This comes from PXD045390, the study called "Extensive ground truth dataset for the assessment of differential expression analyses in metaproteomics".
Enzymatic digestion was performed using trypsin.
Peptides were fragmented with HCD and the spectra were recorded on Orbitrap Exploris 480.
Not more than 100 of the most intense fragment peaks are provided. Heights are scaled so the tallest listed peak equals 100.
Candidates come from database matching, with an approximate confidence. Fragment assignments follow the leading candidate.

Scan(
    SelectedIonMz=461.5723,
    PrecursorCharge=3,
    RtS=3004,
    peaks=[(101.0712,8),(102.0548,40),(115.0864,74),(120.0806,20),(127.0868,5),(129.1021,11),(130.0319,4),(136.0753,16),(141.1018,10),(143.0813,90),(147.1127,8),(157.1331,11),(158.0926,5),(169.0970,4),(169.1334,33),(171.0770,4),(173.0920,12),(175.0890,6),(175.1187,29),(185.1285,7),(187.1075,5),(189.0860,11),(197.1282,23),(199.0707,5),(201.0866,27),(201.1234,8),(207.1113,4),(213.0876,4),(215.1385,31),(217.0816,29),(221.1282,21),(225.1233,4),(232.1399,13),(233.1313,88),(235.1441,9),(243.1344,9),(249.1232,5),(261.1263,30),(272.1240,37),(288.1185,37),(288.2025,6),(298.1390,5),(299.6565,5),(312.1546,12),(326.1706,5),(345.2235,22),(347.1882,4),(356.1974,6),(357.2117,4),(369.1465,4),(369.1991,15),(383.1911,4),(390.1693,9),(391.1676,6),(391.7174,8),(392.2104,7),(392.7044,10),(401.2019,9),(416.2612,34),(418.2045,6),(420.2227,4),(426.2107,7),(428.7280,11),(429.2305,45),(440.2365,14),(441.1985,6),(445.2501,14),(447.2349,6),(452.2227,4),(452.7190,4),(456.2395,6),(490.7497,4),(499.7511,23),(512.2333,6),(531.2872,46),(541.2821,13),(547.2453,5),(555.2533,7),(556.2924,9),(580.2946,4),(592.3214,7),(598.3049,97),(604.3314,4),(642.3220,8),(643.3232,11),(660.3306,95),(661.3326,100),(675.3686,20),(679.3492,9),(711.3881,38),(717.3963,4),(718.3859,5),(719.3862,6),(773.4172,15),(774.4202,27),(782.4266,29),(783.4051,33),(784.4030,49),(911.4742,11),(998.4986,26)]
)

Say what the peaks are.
{"y1 +R": 175.1187, "y2 +G": 232.1399, "y3 +H": 369.1991, "y4 +A": 440.2365, "y5 +T": 541.2821, "y6 +G": 598.3049, "y6^2": 299.6565, "y7 +L": 711.3881, "y7^2": 356.1974, "y8 +A": 782.4266, "y8^2": 391.7174, "y9 +E": 911.4742, "y9^2": 456.2395, "y10 +S": 998.4986, "y10^2": 499.7511, "y11^2 +I": 556.2924, "b2 +AA": 143.0813, "b3 +E": 272.1240, "y1-17": 158.0926, "y6-18": 580.2946, "y9-18^2": 447.2349, "y10-18^2": 490.7497, "a2": 115.0864, "internal SEA": 288.1185, "internal AEIS": 401.2019, "E immonium": 102.0548}

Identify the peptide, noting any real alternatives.
AAEISEALGTAHGR (99%)
Apparently also in the isolation window: M[+15.9949]LEDAGLR (2+, m/z 460.73): b2 261.1263, y2 288.2025, y3 345.2235, b3 390.1693, y4 416.2612, y5 531.2872, y6 660.3306, y7 773.4172